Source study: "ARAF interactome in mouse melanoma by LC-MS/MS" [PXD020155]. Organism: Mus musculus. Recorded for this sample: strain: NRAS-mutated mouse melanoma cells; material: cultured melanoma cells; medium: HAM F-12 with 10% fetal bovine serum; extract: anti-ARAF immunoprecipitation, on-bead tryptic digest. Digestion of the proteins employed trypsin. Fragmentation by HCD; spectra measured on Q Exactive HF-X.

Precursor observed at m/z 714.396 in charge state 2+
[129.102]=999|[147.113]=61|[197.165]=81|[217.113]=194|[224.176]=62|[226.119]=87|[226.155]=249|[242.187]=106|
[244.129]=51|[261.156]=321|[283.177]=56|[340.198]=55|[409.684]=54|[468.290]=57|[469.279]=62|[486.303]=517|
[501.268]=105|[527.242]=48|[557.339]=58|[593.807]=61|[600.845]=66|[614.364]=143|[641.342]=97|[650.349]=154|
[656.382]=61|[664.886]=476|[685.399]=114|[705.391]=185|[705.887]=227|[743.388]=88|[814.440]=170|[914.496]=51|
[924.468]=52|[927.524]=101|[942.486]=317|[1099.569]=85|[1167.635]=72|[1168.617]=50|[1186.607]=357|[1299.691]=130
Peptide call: KLSGDLEAGAPKNK (firm, 99%)
Mods: none
Calculated monoisotopic mass: 1426.7780 Da
Taxon: Mus musculus
Order not shown by the fragments: G4-D5, L6-E7, P11-K12
Labelled peaks:
- 147.113: y1
- 261.156: y2
- 486.303: y4
- 557.339: y5
- 614.364: y6
- 685.399: y7
- 927.524: y9
- 1099.569: y11
- 1186.607: y12
- 593.807: y12++
- 1299.691: y13
- 650.349: y13++
- 242.187: b2
- 501.268: b5
- 743.388: b7
- 814.440: b8
- 942.486: b10
- 1167.635: b12
- 641.342: b13++
- 129.102: y1-H2O
- 244.129: y2-NH3
- 468.290: y4-H2O
- 469.279: y4-NH3
- 224.176: b2-H2O
- 924.468: b10-H2O
- 914.496: a10
- 705.391: prec-H2O++
- 705.887: prec-NH3++
- 226.119: internal GAP
- 226.155: internal PK
- 340.198: internal PKN